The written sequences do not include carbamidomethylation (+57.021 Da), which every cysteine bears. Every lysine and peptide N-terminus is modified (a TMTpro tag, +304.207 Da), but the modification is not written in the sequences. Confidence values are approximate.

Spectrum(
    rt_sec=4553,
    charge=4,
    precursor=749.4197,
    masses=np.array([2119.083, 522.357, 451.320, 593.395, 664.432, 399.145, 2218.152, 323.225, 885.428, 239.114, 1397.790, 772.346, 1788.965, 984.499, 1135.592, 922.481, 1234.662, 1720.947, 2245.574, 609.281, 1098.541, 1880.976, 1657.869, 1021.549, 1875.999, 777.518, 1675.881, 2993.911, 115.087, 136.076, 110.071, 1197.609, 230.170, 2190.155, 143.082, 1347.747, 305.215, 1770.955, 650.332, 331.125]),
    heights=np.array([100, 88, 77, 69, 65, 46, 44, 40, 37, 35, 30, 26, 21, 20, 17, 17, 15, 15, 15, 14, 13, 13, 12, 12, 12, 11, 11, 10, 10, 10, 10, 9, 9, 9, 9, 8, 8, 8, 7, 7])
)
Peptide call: THCPIYLVNVSSISAGDVIAAAK 90%
Mass error: -0.3 ppm
Explained intensity: 59%
Bonds covered: 9 of 22
Precursor neutral mass: 2993.650 Da
Residues whose order the peaks leave open: T1-S12, A15-D17
Marked peaks:
2119.083: b17
522.357: y2
451.320: y1
593.395: y3
664.432: y4
2218.152: b18
1788.965: b13
1657.869: b12-H2O
1875.999: b14
777.518: y5
1675.881: b12
115.087: int. AA-CO
136.076: imm. Y
110.071: imm. H
2190.155: a18
143.082: int. AA
305.215: intact tag
1770.955: b13-H2O
331.125: int. SAGD

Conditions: The sample was taken from Rattus norvegicus. Sample conditions: material: hippocampus; time: young adult (8 weeks old at start); tmt mix: ethanol gavage and water gavage rats; fraction: 14. The protease used was trypsin. The instrument in this experiment was Q Exactive HF.